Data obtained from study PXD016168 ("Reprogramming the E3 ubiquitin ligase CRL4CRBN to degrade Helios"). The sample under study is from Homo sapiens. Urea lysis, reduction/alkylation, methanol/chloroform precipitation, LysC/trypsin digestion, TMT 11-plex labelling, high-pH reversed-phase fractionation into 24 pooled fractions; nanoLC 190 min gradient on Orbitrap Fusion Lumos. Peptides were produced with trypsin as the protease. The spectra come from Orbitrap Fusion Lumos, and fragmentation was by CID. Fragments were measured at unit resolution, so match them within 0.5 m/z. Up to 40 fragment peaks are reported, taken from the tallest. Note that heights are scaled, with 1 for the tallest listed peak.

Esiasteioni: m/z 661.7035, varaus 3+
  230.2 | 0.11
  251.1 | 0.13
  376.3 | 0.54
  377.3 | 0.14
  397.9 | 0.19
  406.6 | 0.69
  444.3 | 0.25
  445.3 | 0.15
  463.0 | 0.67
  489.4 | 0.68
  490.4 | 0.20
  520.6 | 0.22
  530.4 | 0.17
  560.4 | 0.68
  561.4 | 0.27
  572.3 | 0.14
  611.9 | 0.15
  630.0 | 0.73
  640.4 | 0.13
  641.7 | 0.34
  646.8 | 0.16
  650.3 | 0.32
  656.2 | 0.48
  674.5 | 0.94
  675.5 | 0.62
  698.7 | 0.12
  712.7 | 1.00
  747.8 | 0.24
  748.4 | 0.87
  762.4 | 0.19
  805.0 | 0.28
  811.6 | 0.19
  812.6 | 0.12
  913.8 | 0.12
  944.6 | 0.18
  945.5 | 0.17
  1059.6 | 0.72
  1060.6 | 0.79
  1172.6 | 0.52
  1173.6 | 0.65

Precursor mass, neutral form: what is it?
1982.089 Da, i.e. (m/z − 1.00728) × 3.

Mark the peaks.
y1 +K(tmt): 376.3
y2 +L: 489.4
y3 +A: 560.4
y4 +N: 674.5
y5 +H: 811.6
y6^2 +I: 463.0
y7^2 +D: 520.6
y10^2 +GSD: 650.3
b2 +(tmt)-VD: 444.3
b3 +Q: 572.3
b7: 944.6
b8 +D: 1059.6
b8^2: 530.4
b9 +I: 1172.6
b11^2 +HN: 712.7
b12^2 +A: 747.8
y1 iso1: 377.3
y2 iso1: 490.4
y3 iso1: 561.4
y5 iso1: 812.6

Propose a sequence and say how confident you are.
(tmt)-VDQLGSDDIHNALK(tmt) (prob. 0.99)

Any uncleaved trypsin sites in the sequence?
No site was missed.

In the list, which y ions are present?
y1, y2, y3, y4, y5, y6, y7 and y10.

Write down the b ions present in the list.
b2, b3, b7, b8, b9, b11 and b12.